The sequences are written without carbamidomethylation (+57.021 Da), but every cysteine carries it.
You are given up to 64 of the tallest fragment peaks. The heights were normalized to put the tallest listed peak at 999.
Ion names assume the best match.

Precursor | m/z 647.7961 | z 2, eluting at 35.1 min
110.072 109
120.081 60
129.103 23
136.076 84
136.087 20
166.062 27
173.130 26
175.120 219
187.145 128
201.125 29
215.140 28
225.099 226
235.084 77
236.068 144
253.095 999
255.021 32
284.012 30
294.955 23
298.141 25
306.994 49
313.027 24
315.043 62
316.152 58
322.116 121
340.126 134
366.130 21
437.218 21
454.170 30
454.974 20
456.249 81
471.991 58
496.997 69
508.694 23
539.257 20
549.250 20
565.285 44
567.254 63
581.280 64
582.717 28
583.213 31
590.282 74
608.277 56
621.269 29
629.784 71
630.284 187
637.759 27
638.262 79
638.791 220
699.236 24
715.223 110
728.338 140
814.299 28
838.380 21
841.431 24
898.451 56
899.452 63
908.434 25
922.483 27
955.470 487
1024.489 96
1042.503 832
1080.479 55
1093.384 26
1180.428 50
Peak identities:
imm. H 110.072
imm. F 120.081
imm. Y 136.076
y1 175.120
a2 225.099
b2-H2O 235.084
b2 253.095
b3-H2O 322.116
b3 340.126
y3 437.218
b5 454.170
a6 539.257
b6-H2O 549.250
y4 565.285
b6 567.254
y10-H2O++ 581.280
y10++ 590.282
precursor-H2O++ 638.791
y5 728.338
y6 841.431
y7 898.451
y7 isotope 899.452
y8 955.470
y9-H2O 1024.489
y9 1042.503
Peptide: DHSGGLYQFDR
Posterior probability: 0.99
Modifications: none; Chemical formula: C56H79N17O19; Calculated monoisotopic mass: 1293.5738 Da; Matched intensity: 70%; Precursor neutral mass: 1293.578 Da

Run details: Derived from Homo sapiens. The fragments were produced by HCD.